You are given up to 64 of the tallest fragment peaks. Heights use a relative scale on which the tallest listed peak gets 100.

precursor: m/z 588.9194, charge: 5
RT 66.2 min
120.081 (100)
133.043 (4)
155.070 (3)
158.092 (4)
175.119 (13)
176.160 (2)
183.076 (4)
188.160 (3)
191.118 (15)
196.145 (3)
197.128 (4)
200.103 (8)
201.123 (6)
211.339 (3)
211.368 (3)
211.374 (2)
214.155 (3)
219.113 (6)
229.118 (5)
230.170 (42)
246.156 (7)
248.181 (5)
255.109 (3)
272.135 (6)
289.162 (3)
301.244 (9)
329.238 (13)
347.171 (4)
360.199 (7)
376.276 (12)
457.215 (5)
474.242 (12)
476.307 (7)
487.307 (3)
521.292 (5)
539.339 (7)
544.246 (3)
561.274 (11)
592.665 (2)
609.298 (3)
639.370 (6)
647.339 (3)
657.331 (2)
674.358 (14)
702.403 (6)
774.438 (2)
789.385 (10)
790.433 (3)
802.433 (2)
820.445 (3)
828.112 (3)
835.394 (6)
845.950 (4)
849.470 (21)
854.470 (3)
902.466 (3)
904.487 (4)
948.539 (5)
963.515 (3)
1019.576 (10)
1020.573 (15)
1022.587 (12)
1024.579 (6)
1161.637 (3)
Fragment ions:
* 175.119 = y1 +R
* 289.162 = y2 +N
* 360.199 = y3 +A
* 474.242 = y4 +N
* 561.274 = y5 +S
* 674.358 = y6 +L
* 789.385 = y7 +D
* 902.466 = y8 +I
* 849.470 = y15^2+
* 774.438 = y18^3+ +EK[+229.1629]H
* 219.113 = b2 +FA
* 347.171 = b3 +Q
* 963.515 = b14^2+
* 158.092 = y1-17
* 272.135 = y2-17
* 457.215 = y4-17
* 544.246 = y5-17
* 657.331 = y6-17
* 191.118 = a2
* 200.103 = int. AQ
* 201.123 = int. LS
* 229.118 = int. ID
* 487.307 = int. EK[+229.1629]
* 647.339 = int. C[+57.0215]EK[+229.1629]
* 120.081 = immonium F
* 133.043 = immonium C(cam)
* 230.170 = whole tag
Putative peptide: FAQLC[+57.0215]EK[+229.1629]HGILRENIIDLSNANR
Estimated confidence: near certain
Close rivals: none in contention
PTMs: carbamidomethylation on C5 and a TMT 6/10/11-plex tag on K7; Calculated monoisotopic mass: 2939.5602 Da; Error: +0.1 ppm; Backbone bonds with an ion: 13 of 22; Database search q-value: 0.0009; Measured neutral mass: 2939.561 Da; Residues whose order the peaks leave open: F1-A2, L4-C5, E6-H8, G9-N14

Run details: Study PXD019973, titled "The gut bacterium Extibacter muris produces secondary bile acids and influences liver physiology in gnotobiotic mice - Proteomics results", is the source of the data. Derived from Mus musculus. The sample: material: liver. Digest: trypsin. What were the spectra measured on? Q Exactive HF.